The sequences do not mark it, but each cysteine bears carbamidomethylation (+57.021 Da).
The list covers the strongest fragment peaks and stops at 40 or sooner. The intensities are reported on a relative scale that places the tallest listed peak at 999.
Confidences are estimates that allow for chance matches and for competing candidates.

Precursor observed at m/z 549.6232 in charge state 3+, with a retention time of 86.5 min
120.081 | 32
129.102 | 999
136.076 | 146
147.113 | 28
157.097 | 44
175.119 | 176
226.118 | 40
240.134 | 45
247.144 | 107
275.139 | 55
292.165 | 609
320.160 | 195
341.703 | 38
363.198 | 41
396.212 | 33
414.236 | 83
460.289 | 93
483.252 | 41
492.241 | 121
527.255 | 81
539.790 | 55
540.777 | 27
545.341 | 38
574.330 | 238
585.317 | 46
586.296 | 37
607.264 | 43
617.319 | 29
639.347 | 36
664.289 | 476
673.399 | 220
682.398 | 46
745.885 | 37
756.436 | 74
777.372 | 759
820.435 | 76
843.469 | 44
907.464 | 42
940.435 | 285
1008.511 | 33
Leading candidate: GVKEPQTSM[Oxidation]VNSVVR
Certainty: 0.99
Molecular formula: C68H119N21O24S; Monoisotopic mass: 1645.8458 Da; Precursor mass error: +1.2 ppm; Share of listed intensity explained: 42%; Bond coverage: 9 of 14; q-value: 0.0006; Observed mass: 1645.848 Da; Residues whose order the peaks leave open: G1-V2, K3-E4, P5-Q6, S12-V14
Fragment ions: 175.12 -> y1, 460.29 -> y4, 574.33 -> y5, 673.40 -> y6, 820.44 -> y7, 907.46 -> y8, 1008.51 -> y9, 617.32 -> y11 2+, 745.89 -> y13 2+, 157.10 -> b2, 414.24 -> b4, 639.35 -> b6, 756.44 -> y7-CH4SO, 843.47 -> y8-CH4SO, 585.32 -> y11-CH4SO 2+, 247.14 -> b5-H2O 2+, 129.10 -> a2

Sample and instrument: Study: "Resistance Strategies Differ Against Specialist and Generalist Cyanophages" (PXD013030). Protease for the digest: trypsin. Instrument: Q Exactive; fragmentation: HCD.